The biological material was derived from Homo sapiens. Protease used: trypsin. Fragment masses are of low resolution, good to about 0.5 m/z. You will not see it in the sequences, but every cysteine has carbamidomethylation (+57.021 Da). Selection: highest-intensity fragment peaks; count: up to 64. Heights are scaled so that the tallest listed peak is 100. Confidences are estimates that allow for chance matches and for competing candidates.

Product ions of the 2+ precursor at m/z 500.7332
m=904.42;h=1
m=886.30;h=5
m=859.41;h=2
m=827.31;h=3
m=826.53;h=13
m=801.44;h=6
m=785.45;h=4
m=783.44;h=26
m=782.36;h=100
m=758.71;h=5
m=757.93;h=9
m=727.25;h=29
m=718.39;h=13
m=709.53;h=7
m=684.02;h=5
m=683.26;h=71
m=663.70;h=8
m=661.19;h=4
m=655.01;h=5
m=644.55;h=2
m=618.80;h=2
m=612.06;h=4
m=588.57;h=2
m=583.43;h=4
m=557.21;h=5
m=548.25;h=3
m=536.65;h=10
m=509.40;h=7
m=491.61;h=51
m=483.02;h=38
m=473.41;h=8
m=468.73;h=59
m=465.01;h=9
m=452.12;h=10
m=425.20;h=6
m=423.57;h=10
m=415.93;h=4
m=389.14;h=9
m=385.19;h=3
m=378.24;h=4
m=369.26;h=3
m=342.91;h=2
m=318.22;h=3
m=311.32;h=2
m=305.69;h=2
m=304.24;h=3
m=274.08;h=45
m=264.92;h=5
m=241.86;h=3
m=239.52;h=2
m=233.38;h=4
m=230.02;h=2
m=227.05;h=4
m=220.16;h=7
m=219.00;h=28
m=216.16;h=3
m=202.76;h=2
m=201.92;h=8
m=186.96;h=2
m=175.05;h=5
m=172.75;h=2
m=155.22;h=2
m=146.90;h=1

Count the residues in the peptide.
Peptide length = 8 residues.

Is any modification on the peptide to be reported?
Yes. Modification entry: oxidation on M2 and oxidation on M5.

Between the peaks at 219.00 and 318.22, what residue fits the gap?
Gap: 99.22 | Match: valine (V) | Residue mass: 99.07

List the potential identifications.
- AM[+15.9949]VFM[+15.9949]DVR: secure

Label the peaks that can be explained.
175.05 is y1, 219.00 is b2, 274.08 is y2, 318.22 is b3, 389.14 is y3, 465.01 is y7++ or b4, 491.61 is p-H2O++, 612.06 is b5, 683.26 is y5, 727.25 is b6, 782.36 is y6, 783.44 is y6 isotope

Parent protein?
Intermembrane lipid transfer protein VPS13A (VPS13A, Q96RL7), residues 753 to 760.

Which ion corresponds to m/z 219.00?
What appears at m/z 219.00 is b2, namely the first 2 residues (AM), charge 1+.

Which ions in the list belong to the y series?
y1, y2, y3, y5 and y6.